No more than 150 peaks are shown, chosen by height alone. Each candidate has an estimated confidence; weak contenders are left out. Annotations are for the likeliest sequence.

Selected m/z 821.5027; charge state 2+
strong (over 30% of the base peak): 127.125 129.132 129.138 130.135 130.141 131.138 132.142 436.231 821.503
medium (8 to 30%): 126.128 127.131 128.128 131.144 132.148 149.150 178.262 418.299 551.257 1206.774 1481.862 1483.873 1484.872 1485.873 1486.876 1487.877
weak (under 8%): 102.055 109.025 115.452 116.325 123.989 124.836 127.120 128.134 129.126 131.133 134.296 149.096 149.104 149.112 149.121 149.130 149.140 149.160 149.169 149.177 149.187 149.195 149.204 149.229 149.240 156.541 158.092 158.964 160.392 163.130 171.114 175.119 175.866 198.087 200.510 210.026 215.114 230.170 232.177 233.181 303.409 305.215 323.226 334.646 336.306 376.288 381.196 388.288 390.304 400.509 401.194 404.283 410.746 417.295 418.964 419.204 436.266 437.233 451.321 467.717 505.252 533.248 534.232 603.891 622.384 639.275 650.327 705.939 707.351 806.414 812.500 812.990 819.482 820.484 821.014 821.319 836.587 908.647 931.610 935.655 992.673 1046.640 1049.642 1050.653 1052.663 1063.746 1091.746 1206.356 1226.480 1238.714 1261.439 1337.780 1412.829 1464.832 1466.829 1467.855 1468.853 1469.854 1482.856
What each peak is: y1 = 175.119; y4 = 436.231; y5 = 551.257; y6 = 650.327; y7 = 707.351; y8 = 806.414; y9 = 1238.714; b1 = 404.283; b2 = 836.587; b3 = 935.655; b4 = 992.673; b5 = 1091.746; b6 = 1206.774; b6(2+) = 603.891; b8(2+) = 705.939; y1-NH3 = 158.092; y2-NH3 = 215.114; y4-NH3 = 419.204; y5-NH3 = 534.232; a1 = 376.288; a5 = 1063.746; precursor-H2O(2+) = 812.500; precursor-NH3(2+) = 812.990; precursor(2+) = 821.503; whole tag = 305.215; reporter = 126.128; reporter = 127.120; reporter = 127.125; reporter = 127.131; reporter = 128.128; reporter = 128.134; reporter = 129.126; reporter = 129.132; reporter = 129.138; reporter = 130.135; reporter = 130.141; reporter = 131.133; reporter = 131.138; reporter = 131.144; reporter = 132.142; reporter = 132.148; y4 iso1 = 437.233
Ranking:
1. [TMTpro]-VK[TMTpro]VGVN[Deamidated]GFGR, 99%
Elemental formula: C62[13C]14H126N16[15N]4O19
Calculated monoisotopic mass: 1640.9859 Da
Intensity explained: 69%
Bonds covered: 8 of 9
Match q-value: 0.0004
Measured neutral mass: 1640.991 Da
Stretches of unproven order: G7-F8

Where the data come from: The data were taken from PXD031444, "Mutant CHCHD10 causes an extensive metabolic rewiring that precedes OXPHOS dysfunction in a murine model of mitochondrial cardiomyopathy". The biological source of the sample is Mus musculus. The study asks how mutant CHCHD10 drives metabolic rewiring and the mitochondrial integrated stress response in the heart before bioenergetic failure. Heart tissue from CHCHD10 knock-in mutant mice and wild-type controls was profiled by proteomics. The sample: material: heart. Digestion of the proteins employed trypsin. Run on Orbitrap Fusion Lumos, fragmented with HCD.